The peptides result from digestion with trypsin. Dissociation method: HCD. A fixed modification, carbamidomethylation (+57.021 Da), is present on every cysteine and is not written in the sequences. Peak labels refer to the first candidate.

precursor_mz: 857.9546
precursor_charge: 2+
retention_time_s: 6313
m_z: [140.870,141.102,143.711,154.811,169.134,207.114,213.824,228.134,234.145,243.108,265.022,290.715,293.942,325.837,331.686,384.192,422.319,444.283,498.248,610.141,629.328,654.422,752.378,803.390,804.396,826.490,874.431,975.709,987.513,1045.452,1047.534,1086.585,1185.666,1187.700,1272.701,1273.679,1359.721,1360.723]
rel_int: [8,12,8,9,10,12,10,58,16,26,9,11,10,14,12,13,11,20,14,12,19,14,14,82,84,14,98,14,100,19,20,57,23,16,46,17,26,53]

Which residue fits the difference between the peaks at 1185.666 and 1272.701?
Difference 87.035, in line with serine (S) (residue mass 87.032).

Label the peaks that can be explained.
234.145 y2 +SK, 498.248 y4 +TY, 803.390 y7 +GTF, 874.431 y8 +A, 987.513 y9 +L, 1086.585 y10 +V, 1185.666 y11 +V, 1272.701 y12 +S, 1359.721 y13 +S, 228.134 b2 +IN, 629.328 b6, 243.108 int NQ, 804.396 y7 M+1

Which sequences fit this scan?
INQSSVVLAGTFTYSK (99%)

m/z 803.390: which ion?
Ion y7 is the peak at m/z 803.390: the last 7 residues (GTFTYSK), charge 1+.

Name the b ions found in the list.
b2 and b6.

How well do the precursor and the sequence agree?
m/z (calc) = 857.9542; error = +0.5 ppm.

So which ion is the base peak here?
The peak at m/z 987.513 is assigned to y9, which represents the last 9 residues (LAGTFTYSK), charge 1+.